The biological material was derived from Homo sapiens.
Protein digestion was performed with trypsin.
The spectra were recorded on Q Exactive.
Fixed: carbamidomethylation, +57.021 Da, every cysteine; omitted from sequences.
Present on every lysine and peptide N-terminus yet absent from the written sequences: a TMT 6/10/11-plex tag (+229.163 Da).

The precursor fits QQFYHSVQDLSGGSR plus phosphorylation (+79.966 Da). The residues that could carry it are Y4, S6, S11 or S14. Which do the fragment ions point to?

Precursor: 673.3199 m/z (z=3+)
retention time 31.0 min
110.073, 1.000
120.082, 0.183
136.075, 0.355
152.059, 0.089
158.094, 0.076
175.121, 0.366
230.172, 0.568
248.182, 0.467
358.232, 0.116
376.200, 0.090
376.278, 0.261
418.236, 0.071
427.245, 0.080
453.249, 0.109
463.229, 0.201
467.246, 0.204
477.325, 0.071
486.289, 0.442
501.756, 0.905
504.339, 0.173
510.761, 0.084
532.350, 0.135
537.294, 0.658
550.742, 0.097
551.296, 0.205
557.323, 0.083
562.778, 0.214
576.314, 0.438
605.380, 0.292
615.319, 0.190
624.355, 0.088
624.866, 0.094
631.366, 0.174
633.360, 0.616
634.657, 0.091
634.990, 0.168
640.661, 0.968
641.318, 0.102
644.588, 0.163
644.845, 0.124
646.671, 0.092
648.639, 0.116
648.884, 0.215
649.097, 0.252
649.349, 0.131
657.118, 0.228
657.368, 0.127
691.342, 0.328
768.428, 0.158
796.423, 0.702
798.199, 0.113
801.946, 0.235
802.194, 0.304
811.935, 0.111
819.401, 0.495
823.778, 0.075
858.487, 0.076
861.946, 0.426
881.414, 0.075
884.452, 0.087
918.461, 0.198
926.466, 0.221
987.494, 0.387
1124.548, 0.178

Localized to S6: QQFYHS[Phospho]VQDLSGGSR. The modification must be on S6, not on Y4, to fit b5++ at 467.246 and b4 at 796.423. A fit to y6 at 576.314, y7 at 691.342 and y8 at 819.401 is obtained with S6 and not with S11. Ion evidence (y6 at 576.314, y7 at 691.342 and y8 at 819.401) fits S6, not S14.

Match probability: 99%
Fragment matches: {"y1": 175.121, "y4": 376.200, "y5": 463.229, "y6": 576.314, "y7": 691.342, "y8": 819.401, "y9": 918.461, "b1": 358.232, "b2": 486.289, "b3": 633.360, "b4": 796.423, "b5++": 467.246, "b6++": 550.742, "y1-NH3": 158.094, "y10-H3PO4": 987.494, "y11-H3PO4": 1124.548, "y11-H3PO4++": 562.778, "b6-H3PO4++": 501.756, "b7-H3PO4++": 551.296, "b8-H3PO4++": 615.319, "a4": 768.428, "parent-H3PO4+++": 640.661, "imm H": 110.073, "imm F": 120.082, "imm Y": 136.075, "tag ion": 230.172}